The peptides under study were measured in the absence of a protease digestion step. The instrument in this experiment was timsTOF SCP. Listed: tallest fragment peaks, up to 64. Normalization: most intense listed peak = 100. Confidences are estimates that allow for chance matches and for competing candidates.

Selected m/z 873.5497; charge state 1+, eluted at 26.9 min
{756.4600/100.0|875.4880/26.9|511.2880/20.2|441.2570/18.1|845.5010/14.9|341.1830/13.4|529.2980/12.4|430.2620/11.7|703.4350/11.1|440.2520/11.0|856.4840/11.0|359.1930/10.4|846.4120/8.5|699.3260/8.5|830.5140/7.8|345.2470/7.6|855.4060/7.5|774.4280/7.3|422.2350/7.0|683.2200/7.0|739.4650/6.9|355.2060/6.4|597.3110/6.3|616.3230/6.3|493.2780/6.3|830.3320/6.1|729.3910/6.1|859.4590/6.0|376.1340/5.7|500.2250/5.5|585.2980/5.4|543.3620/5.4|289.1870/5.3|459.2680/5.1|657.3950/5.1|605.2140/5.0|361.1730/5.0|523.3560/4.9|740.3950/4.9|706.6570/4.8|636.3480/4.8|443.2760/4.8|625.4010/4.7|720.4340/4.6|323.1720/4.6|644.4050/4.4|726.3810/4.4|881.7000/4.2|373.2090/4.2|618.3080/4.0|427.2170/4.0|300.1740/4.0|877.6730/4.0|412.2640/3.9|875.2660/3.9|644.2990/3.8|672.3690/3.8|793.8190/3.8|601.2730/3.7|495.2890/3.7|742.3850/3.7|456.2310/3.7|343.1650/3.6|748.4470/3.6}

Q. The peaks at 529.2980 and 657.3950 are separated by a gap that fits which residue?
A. That is a gap of 128.0970, so it matches lysine (K) (residue mass 128.0950).

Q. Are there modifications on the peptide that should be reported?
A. No.

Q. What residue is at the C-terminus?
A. Valine [V].

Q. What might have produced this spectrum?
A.
  AVTSVAKVV	99%

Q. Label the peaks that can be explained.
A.
mz,ion
341.18,b4-H2O
345.25,y3
359.19,b4
440.25,b5-H2O
511.29,b6-H2O
529.30,b6
657.40,b7
703.44,y7
756.46,b8

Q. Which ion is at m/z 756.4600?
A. m/z 756.4600 is due to b8, that is, the first 8 residues (AVTSVAKV), charge 1+.

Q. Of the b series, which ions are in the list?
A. b4, b6, b7 and b8.

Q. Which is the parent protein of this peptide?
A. Interferon alpha-inducible protein 27, mitochondrial (IFI27, P40305), residues 10 to 18.

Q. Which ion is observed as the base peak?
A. The ion at m/z 756.4600 is b8, corresponding to the first 8 residues (AVTSVAKV), charge 1+.